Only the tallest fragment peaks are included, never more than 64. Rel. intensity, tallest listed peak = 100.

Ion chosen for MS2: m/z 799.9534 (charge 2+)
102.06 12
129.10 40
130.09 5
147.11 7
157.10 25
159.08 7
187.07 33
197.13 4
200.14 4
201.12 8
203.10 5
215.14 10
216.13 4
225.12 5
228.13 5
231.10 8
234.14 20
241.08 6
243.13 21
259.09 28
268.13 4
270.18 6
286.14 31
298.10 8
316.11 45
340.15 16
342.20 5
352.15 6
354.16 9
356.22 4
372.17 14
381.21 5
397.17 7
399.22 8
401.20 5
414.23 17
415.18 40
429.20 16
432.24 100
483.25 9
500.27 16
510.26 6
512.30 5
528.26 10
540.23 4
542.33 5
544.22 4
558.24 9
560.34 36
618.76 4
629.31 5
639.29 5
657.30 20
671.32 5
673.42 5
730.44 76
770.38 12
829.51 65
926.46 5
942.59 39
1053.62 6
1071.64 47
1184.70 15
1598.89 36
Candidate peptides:
1) VGEEIEIVGIKP[Oxidation]TAK (0.60)
Annotated peaks:
102.06 12 imm. E
129.10 40 a2
130.09 5 y1-NH3
147.11 7 y1
157.10 25 b2
159.08 7 int. GE-CO
187.07 33 int. GE
197.13 4 unassigned
200.14 4 y2-H2O
201.12 8 y2-NH3
203.10 5 unassigned
215.14 10 int. EI-CO
216.13 4 unassigned
225.12 5 int. EI-H2O
228.13 5 unassigned
231.10 8 int. EE-CO
234.14 20 unassigned
241.08 6 int. EE-H2O
243.13 21 int. EI
259.09 28 int. EE
268.13 4 b3-H2O
270.18 6 int. IVG
286.14 31 b3
298.10 8 int. GEE-H2O
316.11 45 int. GEE
340.15 16 unassigned
342.20 5 int. EIV
352.15 6 unassigned
354.16 9 int. EEI-H2O
356.22 4 int. IEI
372.17 14 int. EEI
381.21 5 unassigned
397.17 7 b4-H2O
399.22 8 int. EIVG
401.20 5 unassigned
414.23 17 y4-H2O
415.18 40 b4
429.20 16 int. GEEI
432.24 100 y4
483.25 9 unassigned
500.27 16 a5
510.26 6 b5-H2O
512.30 5 unassigned
528.26 10 b5
540.23 4 unassigned
542.33 5 y5-H2O
544.22 4 unassigned
558.24 9 unassigned
560.34 36 y5
618.76 4 unassigned
629.31 5 a6
639.29 5 unassigned
657.30 20 b6
671.32 5 unassigned
673.42 5 y6
730.44 76 y7
770.38 12 b7
829.51 65 y8
926.46 5 unassigned
942.59 39 y9
1053.62 6 y10-H2O
1071.64 47 y10
1184.70 15 unassigned
1598.89 36 p

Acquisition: The protein sample was treated with trypsin for digestion. Measured on Q Exactive. Processing: isotope clusters collapsed and converted to charge 1; other peaks left as measured.